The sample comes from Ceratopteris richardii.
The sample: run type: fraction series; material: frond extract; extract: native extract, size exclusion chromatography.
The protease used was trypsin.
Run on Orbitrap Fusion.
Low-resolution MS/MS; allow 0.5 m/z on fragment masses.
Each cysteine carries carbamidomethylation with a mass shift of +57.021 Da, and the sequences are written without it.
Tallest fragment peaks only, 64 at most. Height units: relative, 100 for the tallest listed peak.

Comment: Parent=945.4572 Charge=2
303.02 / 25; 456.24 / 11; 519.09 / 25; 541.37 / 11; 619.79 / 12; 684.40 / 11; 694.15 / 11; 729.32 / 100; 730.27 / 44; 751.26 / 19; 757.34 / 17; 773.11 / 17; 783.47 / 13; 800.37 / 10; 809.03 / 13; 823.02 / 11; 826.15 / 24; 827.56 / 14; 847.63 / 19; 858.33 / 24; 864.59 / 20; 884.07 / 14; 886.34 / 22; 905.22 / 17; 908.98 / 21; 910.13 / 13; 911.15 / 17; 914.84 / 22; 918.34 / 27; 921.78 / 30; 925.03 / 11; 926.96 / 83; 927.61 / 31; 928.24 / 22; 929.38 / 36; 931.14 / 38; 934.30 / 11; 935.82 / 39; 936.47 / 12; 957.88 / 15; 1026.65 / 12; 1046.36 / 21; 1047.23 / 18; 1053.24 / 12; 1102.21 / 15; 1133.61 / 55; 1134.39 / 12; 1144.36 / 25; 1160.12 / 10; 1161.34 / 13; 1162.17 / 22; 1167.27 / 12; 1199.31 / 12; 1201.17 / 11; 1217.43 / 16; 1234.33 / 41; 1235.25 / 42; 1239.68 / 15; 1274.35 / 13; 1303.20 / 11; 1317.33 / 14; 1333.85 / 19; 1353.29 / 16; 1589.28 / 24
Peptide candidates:
1) VNLDDVTSTSEPITDQR	99%
PTMs: none
Molecular formula: C77H128N22O33
Calculated mass: 1888.9014 Da
Error: -0.8 ppm
Share of listed intensity explained: 33%
Protein: Tubulin alpha-6 chain (KP509_11G071300, A0A8T2TZA5)
Residues: 91-107
Precursor neutral mass: 1888.900 Da
Residues the ladder does not order: V1-V6, T9-S10, P12-I13, T14-D15, Q16-R17
What each peak is: 303.02 y2; 519.09 y4; 729.32 y6; 730.27 y6 isotope; 757.34 b7; 858.33 y7; 928.24 b9-17 or y8-17; 936.47 precursor-18^2+; 1046.36 y9; 1047.23 y9 isotope; 1133.61 y10; 1144.36 b11-17; 1161.34 b11; 1217.43 y11-17; 1234.33 y11